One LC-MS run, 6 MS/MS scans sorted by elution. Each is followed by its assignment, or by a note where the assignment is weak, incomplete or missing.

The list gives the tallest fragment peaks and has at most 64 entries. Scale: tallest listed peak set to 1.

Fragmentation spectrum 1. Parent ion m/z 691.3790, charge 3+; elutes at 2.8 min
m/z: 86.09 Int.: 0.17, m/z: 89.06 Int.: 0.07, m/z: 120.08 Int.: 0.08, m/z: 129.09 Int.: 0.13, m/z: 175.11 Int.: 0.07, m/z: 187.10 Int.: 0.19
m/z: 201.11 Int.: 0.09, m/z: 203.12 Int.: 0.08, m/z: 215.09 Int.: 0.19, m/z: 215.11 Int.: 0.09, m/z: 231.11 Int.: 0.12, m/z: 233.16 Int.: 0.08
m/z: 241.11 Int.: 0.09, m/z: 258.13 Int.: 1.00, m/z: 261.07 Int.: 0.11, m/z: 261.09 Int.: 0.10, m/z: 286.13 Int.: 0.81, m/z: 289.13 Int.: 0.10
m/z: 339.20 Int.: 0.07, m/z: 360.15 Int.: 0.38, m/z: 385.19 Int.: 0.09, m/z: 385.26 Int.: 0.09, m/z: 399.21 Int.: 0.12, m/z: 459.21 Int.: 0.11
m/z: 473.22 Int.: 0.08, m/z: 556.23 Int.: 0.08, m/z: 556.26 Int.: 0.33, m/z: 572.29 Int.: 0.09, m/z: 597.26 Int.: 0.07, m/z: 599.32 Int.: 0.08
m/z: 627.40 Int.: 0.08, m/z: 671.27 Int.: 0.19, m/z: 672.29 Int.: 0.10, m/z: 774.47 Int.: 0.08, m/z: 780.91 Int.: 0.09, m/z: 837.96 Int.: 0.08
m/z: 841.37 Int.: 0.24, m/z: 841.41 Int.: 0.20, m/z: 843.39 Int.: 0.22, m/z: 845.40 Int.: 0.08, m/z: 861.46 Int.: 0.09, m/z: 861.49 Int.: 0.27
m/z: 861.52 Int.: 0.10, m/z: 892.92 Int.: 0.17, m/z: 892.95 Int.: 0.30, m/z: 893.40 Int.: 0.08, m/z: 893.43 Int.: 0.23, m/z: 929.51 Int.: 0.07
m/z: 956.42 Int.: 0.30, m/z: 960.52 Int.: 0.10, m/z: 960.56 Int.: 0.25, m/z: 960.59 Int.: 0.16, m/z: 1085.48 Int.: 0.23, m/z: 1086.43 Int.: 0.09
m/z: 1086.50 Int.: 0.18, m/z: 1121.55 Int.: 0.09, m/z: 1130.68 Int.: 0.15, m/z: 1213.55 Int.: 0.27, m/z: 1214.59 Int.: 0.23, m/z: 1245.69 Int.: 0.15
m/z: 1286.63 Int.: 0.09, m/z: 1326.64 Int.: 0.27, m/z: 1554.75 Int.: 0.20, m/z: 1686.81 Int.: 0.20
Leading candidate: DVAILSEVDGIVSFGK[Carbamidomethyl]PIR
Estimated confidence: about even, 40%
Neutral mass: 2071.115 Da
Annotated peaks: 120.08 immonium F, 187.10 a2, 385.26 y3, 627.40 y5, 774.47 y6, 780.91 y14 2+, 861.49 y7, 929.51 y17 2+, 960.56 y8, 1130.68 y10, 1245.69 y11

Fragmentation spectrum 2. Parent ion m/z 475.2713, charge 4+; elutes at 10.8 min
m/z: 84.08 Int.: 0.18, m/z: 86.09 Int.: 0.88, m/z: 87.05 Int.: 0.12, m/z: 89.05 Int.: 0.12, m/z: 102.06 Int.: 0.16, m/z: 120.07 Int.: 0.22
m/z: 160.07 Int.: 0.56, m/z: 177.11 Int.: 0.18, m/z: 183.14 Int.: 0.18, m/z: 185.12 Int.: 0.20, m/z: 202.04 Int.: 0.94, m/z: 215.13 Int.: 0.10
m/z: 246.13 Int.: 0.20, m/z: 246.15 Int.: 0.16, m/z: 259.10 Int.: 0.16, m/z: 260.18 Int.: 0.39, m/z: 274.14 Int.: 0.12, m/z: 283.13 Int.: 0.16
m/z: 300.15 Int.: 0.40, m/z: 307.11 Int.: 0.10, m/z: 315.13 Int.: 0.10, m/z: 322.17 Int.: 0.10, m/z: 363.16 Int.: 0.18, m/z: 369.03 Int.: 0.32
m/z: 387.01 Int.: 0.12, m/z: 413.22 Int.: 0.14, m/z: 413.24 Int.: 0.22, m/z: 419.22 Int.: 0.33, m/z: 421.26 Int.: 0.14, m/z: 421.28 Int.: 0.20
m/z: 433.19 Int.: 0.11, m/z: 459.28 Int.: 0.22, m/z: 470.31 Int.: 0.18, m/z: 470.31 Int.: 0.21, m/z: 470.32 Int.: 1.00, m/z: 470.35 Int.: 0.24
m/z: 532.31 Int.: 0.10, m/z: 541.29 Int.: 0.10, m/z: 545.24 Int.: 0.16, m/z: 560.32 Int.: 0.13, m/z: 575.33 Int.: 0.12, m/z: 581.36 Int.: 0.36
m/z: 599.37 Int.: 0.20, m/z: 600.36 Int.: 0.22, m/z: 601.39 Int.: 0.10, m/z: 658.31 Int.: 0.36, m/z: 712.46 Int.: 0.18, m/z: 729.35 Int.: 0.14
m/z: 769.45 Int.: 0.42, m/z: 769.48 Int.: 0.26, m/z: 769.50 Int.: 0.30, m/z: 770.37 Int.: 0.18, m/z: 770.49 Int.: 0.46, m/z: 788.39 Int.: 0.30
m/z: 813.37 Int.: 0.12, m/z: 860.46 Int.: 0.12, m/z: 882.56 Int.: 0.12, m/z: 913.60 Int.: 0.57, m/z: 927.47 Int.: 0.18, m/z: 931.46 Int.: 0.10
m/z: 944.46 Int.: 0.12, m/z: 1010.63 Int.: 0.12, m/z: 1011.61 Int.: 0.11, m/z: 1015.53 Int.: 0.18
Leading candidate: IALDFGNGVGALGLEPILK picked at isotope +1
Estimated confidence: highly likely, 90%
Runners-up: IALDFGN[Deamidated]GVGALGLEPILK (less likely, 5%)
Either deamidation, or the instrument picked a heavier isotope.
Calculated mass: 1896.0720 Da; Neutral mass: 1897.056 Da (M+1 peak)
Annotated peaks for the first candidate: 86.09 immonium L/I, 87.05 immonium N, 413.24 b4, 470.32 y4, 560.32 b5, 581.36 y5-H2O, 599.37 y5, 712.46 y6, 769.48 y7, 770.37 b8-H2O, 788.39 b8, 882.56 y8, 927.47 b10-NH3, 1010.63 y10, 1015.53 b11

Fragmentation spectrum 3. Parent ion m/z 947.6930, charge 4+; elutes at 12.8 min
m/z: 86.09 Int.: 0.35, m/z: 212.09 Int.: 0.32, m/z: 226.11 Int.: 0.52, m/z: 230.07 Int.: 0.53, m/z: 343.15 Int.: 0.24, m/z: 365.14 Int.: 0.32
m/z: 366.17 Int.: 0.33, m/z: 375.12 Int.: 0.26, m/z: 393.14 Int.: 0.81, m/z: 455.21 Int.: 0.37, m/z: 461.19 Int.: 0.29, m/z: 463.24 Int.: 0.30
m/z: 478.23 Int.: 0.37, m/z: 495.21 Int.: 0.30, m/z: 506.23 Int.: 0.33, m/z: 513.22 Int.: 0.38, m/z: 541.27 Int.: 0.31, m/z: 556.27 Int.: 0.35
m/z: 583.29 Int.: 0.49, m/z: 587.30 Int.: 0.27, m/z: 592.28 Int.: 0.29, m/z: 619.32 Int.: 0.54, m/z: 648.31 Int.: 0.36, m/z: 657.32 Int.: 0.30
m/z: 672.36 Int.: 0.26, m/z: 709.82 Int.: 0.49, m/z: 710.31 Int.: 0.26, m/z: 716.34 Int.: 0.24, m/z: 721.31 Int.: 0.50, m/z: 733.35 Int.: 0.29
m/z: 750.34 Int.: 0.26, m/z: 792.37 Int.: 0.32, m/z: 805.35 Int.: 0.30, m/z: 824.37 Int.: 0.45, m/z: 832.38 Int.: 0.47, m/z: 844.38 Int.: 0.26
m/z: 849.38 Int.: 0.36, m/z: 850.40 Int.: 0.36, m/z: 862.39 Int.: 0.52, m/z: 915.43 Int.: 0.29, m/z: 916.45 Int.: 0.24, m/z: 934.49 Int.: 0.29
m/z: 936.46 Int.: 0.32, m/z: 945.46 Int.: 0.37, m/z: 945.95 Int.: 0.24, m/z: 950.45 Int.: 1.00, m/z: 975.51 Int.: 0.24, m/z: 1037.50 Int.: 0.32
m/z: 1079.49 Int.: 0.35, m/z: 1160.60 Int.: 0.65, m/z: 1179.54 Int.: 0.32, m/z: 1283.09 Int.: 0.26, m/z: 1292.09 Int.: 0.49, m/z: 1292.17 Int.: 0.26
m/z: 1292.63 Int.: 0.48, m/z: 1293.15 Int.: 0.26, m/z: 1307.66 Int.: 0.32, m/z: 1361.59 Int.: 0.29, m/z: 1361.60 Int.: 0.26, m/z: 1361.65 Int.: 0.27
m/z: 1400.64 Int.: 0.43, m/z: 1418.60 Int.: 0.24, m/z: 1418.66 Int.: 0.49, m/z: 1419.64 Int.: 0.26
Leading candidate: N[Deamidated]NYILMVEGGIPQGTEYFLTQGPNAETGAEEC[Carbamidomethyl]RK
Estimated confidence: about even, 50%
Runners-up: NN[Deamidated]YILMVEGGIPQGTEYFLTQGPNAETGAEEC[Carbamidomethyl]RK (about even, 40%)
The doubt is over which residue is modified.
Neutral mass: 3786.743 Da
Annotated peaks for the first candidate: 365.14 a3, 393.14 b3, 463.24 y3, 478.23 a4, 506.23 b4, 592.28 y4, 619.32 b5, 709.82 y13 2+, 750.34 b6, 792.37 y6, 824.37 y15 2+, 832.38 b7-NH3, 849.38 y7, 945.46 y17-H2O 2+, 945.95 y17-NH3 2+, 950.45 y8, 1079.49 y9, 1179.54 y21 2+, 1283.09 y23-H2O 2+, 1292.09 y23 2+, 1361.60 y12, 1400.64 y13-H2O

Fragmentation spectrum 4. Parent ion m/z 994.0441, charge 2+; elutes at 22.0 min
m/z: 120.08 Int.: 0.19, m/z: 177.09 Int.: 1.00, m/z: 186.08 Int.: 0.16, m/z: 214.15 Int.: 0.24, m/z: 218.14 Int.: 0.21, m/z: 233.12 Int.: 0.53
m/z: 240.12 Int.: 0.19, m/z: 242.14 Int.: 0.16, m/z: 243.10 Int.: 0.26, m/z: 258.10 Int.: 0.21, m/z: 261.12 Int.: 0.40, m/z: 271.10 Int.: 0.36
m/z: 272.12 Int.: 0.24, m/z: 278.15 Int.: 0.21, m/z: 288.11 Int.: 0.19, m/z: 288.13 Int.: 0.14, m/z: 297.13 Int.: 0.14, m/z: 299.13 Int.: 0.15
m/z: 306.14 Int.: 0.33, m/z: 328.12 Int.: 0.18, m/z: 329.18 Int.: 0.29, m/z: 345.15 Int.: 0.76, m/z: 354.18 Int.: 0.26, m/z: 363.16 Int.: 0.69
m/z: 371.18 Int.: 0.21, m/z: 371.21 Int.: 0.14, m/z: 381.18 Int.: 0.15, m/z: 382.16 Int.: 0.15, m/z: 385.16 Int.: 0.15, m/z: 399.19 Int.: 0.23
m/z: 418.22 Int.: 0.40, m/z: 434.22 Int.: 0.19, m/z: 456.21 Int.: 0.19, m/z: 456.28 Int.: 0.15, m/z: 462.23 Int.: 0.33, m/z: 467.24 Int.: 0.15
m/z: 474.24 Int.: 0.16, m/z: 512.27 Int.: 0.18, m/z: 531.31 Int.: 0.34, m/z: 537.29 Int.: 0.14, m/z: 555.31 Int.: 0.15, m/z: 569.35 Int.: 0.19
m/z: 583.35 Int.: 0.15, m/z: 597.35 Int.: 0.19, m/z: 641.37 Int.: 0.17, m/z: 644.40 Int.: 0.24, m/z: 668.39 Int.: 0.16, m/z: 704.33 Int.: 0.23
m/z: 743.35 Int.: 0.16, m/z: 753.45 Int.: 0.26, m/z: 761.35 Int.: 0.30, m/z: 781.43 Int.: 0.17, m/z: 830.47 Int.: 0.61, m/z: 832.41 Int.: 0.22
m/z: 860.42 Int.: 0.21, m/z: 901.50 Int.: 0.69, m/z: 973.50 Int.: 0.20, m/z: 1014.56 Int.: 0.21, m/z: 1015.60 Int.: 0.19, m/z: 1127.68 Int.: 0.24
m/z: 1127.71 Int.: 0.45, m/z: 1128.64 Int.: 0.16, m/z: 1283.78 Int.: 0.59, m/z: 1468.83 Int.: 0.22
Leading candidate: [Carbamidomethyl]-FTGVGGQGVLLAGEILAEAK
Estimated confidence: more likely than not, 70%
Neutral mass: 1986.074 Da
Annotated peaks: 278.15 a2, 329.18 y3-H2O, 418.22 y4, 462.23 b4, 531.31 y5, 644.40 y6, 704.33 b7, 743.35 b8-H2O, 761.35 b8, 830.47 y8, 860.42 b9, 901.50 y9, 973.50 b10, 1014.56 y10, 1127.68 y11, 1283.78 y13, 1468.83 y15

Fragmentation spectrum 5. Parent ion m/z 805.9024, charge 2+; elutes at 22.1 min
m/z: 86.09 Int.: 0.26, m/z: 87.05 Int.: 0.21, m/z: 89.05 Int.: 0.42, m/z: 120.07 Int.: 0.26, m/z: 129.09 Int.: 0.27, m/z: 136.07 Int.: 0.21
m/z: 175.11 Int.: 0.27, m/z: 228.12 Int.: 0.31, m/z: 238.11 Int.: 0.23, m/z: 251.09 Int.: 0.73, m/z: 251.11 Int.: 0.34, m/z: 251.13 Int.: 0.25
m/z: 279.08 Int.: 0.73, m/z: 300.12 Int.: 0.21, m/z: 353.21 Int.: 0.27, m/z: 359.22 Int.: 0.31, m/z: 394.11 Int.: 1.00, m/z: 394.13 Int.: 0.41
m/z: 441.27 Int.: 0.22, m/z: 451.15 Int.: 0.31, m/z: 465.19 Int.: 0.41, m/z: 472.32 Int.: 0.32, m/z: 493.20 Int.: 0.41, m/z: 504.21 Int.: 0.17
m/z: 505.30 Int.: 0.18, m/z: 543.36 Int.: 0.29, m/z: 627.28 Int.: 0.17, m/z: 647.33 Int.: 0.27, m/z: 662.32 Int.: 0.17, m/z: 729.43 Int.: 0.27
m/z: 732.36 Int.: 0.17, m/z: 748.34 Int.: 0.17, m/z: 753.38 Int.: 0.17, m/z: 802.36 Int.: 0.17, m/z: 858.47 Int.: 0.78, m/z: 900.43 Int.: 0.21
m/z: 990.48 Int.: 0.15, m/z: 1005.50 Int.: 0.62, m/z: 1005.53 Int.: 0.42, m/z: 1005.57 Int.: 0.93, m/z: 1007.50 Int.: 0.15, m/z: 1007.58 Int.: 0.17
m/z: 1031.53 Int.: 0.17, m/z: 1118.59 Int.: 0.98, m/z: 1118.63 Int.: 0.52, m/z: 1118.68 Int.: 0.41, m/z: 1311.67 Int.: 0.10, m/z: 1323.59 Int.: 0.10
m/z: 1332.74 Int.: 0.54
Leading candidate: DYDVLFEE[Carbamidomethyl]AIALR
Estimated confidence: more likely than not, 70%
Neutral mass: 1609.790 Da
Annotated peaks: 251.11 a2, 394.13 b3, 472.32 y4, 493.20 b4, 543.36 y5, 729.43 y6, 858.47 y7, 1005.53 y8, 1118.63 y9, 1323.59 b11, 1332.74 y11

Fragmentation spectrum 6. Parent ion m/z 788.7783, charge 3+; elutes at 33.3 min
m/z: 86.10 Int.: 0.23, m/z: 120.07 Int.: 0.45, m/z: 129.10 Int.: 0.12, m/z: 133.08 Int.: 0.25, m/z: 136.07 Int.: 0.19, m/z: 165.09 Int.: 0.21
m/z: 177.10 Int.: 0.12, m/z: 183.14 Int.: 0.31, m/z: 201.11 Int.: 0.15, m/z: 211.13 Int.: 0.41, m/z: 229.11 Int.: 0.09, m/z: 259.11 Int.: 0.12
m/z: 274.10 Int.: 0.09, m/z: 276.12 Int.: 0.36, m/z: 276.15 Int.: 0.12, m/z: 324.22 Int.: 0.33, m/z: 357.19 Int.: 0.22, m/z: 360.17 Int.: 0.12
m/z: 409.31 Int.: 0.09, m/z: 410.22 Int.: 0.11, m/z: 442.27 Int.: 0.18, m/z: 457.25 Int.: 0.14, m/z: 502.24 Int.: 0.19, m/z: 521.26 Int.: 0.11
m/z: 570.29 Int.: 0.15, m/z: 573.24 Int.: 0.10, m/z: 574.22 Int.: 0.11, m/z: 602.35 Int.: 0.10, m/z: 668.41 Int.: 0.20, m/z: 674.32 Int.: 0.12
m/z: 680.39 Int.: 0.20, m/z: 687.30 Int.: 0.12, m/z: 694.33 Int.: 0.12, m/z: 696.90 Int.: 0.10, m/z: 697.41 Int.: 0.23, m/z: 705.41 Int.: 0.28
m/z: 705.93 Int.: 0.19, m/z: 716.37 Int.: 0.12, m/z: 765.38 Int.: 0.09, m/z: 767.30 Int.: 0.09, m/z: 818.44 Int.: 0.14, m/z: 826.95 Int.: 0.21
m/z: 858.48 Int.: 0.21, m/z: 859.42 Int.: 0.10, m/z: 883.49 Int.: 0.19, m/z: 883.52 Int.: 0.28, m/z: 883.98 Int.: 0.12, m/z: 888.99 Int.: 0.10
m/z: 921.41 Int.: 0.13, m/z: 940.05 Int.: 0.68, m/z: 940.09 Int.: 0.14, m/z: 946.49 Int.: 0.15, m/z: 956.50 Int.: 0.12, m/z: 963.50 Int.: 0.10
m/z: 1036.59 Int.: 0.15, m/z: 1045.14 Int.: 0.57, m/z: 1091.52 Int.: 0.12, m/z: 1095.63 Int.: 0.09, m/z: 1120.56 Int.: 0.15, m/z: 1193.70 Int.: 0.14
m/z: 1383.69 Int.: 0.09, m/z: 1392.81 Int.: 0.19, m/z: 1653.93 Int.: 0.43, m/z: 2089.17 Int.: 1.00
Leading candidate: LLEELDTIPQTPQIKLQKQK picked at isotope +1
Estimated confidence: less likely, 15%
Runners-up: LLEELDTLPQTPQIKLQKQK picked at isotope +1 (less likely, 15%); GVLEQVMRIQITLHGSLALTGK (less likely, 5%)
Neutral mass: 2363.313 Da (M+1 peak)
Annotated peaks for the first candidate: 86.10 immonium L/I, 883.52 y15 2+, 940.05 y16 2+, 1036.59 b18-NH3 2+, 2089.17 b18

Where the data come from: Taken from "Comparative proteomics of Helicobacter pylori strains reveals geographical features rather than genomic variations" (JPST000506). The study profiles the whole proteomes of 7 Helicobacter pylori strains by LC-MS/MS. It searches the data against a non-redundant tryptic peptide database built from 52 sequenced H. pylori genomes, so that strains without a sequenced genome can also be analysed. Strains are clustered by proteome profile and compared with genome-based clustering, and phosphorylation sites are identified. Experimental condition: organism: Helicobacter pylori. Protease used: trypsin.